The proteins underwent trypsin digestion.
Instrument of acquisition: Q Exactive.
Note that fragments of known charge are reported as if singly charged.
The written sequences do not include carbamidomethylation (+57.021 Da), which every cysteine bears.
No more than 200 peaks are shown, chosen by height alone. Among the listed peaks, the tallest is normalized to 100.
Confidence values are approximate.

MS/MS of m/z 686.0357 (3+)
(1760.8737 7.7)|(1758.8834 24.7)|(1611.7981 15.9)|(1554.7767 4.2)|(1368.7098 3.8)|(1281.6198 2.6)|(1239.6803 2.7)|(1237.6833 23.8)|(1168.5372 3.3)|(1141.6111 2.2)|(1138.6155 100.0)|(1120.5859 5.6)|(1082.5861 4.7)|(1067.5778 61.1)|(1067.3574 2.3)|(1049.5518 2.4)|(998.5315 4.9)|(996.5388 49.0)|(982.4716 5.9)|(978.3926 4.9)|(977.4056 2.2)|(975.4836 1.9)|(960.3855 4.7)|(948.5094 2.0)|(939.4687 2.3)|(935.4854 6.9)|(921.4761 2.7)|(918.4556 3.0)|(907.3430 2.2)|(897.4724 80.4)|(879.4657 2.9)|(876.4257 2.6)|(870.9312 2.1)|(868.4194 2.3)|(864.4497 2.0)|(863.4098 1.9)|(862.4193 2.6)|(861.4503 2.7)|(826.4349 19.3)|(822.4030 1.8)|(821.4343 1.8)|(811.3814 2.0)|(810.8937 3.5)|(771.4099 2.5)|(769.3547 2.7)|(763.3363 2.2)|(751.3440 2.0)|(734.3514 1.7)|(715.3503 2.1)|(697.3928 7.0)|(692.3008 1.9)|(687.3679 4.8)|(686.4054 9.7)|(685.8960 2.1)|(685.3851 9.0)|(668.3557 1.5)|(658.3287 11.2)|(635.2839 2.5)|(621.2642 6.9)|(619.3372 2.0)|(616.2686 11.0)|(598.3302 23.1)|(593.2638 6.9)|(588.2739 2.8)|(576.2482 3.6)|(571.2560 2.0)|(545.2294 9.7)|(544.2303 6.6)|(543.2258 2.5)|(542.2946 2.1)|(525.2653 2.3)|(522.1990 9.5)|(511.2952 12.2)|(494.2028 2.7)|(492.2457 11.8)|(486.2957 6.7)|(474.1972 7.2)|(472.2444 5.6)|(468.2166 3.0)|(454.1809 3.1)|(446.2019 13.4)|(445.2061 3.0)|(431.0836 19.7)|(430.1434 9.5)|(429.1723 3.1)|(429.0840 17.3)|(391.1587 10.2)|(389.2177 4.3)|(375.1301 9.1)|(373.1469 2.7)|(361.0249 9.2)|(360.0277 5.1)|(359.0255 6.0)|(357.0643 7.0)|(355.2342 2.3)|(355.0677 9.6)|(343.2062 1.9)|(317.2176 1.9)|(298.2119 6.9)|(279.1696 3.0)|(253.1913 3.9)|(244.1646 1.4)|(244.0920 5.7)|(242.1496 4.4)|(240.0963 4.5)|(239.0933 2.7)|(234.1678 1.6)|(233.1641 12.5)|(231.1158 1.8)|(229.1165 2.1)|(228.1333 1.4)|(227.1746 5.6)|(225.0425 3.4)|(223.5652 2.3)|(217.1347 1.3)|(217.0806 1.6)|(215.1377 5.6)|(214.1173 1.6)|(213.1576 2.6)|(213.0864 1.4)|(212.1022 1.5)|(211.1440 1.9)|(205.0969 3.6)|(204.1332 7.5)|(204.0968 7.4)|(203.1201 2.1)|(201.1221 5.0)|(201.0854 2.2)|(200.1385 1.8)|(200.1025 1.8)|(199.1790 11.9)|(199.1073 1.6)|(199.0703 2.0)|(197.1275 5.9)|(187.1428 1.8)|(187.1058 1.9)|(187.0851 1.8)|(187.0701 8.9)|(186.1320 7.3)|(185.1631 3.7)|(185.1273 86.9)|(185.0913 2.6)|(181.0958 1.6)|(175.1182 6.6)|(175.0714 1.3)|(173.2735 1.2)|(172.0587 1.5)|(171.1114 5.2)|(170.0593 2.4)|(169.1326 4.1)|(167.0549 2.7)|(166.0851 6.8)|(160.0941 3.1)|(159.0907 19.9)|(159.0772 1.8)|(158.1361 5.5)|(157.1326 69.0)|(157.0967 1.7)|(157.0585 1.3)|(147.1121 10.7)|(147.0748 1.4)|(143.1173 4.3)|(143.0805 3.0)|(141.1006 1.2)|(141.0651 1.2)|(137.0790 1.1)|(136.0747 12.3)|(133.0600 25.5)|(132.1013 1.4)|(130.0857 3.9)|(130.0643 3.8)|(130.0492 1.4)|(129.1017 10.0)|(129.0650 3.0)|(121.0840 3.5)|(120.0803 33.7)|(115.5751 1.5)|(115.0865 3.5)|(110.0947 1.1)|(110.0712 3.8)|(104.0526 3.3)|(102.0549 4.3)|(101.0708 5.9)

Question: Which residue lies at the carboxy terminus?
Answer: K (lysine).

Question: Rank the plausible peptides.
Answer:
- ALIFGGEMVAAVAEVSGHLGK 99%

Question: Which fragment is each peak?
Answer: 1138.6155 y12+, 185.1273 b2+, 897.4724 y9+, 157.1326 a2+, 1067.5778 y11+, 996.5388 y10+, 120.0803 immonium F, 1758.8834 y18+, 1237.6833 y13+, 598.3302 y6+, 826.4349 y8+, 1611.7981 y17+, 511.2952 y5+, 199.1790 internal-LI-CO, 147.1121 y1+, 391.1587 internal-FGGE, 129.1017 y1-H2O+, 375.1301 internal-GGEM, 187.0701 internal-GE, 204.1332 y2+, 186.1320 b2+ iso1, 697.3928 y7+, 298.2119 b3+, 244.0920 internal-GGE, 227.1746 internal-LI, 158.1361 a2+ iso1, 171.1114 internal-VA, 201.1221 internal-EV-CO, 242.1496 internal-VAA, 143.1173 internal-VA-CO, 102.0549 immonium E, 1554.7767 y16+, 130.0857 y1-NH3+, 110.0712 immonium H, 1368.7098 y14+, 205.0969 internal-FG, 121.0840 immonium F iso1, 115.0865 internal-AA-CO, 104.0526 immonium M, 143.0805 internal-AA, 879.4657 y9-H2O+, 1141.6111 b12-H2O+, 201.0854 internal-AE, 229.1165 internal-EV, 870.9312 y18-H2O++, 203.1201 internal-MV-CO, 619.3372 y13++, 187.1058 y2-NH3+, 317.2176 y3+, 159.0772 internal-GE-CO, 231.1158 internal-MV

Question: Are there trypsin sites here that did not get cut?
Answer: It has none.

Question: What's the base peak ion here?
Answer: What appears at m/z 1138.6155 is y12+, namely the last 12 residues (AAVAEVSGHLGK), charge 1+.